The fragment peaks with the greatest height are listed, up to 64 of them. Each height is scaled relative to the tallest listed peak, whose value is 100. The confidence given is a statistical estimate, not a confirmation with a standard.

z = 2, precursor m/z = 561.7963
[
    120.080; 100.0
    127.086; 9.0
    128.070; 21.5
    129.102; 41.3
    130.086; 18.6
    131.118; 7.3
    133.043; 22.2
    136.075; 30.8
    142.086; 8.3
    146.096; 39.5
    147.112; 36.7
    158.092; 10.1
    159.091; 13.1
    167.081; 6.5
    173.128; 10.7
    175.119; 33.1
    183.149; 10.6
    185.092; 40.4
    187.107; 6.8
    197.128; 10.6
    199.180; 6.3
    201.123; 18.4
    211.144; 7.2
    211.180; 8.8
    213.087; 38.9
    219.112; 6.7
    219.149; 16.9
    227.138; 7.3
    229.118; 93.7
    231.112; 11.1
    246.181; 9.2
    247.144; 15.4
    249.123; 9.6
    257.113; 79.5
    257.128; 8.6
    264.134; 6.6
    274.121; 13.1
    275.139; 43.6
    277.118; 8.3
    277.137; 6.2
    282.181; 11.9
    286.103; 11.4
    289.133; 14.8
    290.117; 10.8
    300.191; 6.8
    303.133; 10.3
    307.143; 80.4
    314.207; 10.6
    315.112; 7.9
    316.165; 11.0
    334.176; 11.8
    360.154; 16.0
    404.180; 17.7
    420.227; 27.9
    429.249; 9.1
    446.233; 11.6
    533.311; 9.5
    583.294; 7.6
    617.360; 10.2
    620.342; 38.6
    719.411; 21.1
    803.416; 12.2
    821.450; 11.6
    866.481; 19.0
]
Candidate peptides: {"[Delta:H(2)C(2)]-TEFVSLLC[Carbamidomethyl]K": "very likely"}
Mods: an acetaldehyde adduct on the N-terminus and carbamidomethylation on C8 | Precursor mass error: -0.9 ppm | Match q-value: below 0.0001 | Organism: Homo sapiens | Precursor neutral mass: 1121.578 Da | Residues whose order the peaks leave open: none
Ions assigned: 147.112 = y1; 307.143 = y2; 420.227 = y3; 533.311 = y4; 620.342 = y5; 719.411 = y6; 866.481 = y7; 128.070 = b1; 257.113 = b2; 404.180 = b3; 129.102 = y1-18; 130.086 = y1-17; 289.133 = y2-18; 290.117 = y2-17; 229.118 = a2; 173.128 = int(SL-28); 187.107 = int(VS); 201.123 = int(SL); 219.149 = int(FV-28); 247.144 = int(FV); 249.123 = int(EF-28); 274.121 = int(LC[Carbamidomethyl]); 277.118 = int(EF); 282.181 = int(VSL-18); 300.191 = int(VSL); 314.207 = int(SLL); 316.165 = int(FVS-18); 334.176 = int(FVS); 120.080 = F immonium; 133.043 = C(cam) immonium

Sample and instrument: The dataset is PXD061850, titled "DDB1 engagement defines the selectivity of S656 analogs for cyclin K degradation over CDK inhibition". The sample was prepared from Homo sapiens. The sample: strain: OCI-AML5; material: cells. Digestion: trypsin. MS instrument: Q Exactive HF | fragmentation: HCD.